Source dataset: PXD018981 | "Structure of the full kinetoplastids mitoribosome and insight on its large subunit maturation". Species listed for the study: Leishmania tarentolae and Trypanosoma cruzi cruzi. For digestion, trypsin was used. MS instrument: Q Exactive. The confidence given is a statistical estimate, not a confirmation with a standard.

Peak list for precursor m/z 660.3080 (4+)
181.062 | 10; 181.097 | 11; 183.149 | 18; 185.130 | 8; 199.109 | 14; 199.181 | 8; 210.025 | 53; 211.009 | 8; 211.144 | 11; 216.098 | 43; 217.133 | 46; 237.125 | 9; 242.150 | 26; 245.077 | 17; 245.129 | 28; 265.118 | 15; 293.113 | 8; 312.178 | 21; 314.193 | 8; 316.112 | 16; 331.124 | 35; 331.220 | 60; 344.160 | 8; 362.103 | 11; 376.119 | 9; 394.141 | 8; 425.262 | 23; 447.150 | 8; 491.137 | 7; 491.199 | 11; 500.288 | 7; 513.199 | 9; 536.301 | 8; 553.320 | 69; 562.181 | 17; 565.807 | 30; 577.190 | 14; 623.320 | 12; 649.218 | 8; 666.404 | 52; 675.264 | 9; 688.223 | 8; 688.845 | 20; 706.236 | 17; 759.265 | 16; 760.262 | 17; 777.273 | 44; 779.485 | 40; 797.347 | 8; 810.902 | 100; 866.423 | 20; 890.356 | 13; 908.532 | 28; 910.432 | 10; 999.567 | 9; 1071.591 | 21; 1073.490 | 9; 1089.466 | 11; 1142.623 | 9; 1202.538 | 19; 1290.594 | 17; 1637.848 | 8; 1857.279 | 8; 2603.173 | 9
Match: SQDMDEALQPFMDMPQSLKDRR (0.99)
Mods: none
Bond coverage: 12 of 21
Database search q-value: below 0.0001
Species: Leishmania tarentolae
Measured neutral mass: 2637.203 Da
Marked peaks: 331.22: y2+ | 999.57: y8+ | 500.29: y8++ | 565.81: y9++ | 623.32: y10++ | 688.85: y11++ | 810.90: y13++ | 216.10: b2+ | 331.12: b3+ | 577.19: b5+ | 706.24: b6+ | 777.27: b7+ | 890.36: b8+ | 314.19: y2-NH3+ | 866.42: y14-NH3++ | 688.22: b6-H2O+ | 759.27: b7-H2O+ | 316.11: internal DEA | 362.10: internal DMD | 376.12: internal MDE | 394.14: internal FMD | 447.15: internal MDEA | 491.20: internal PFMD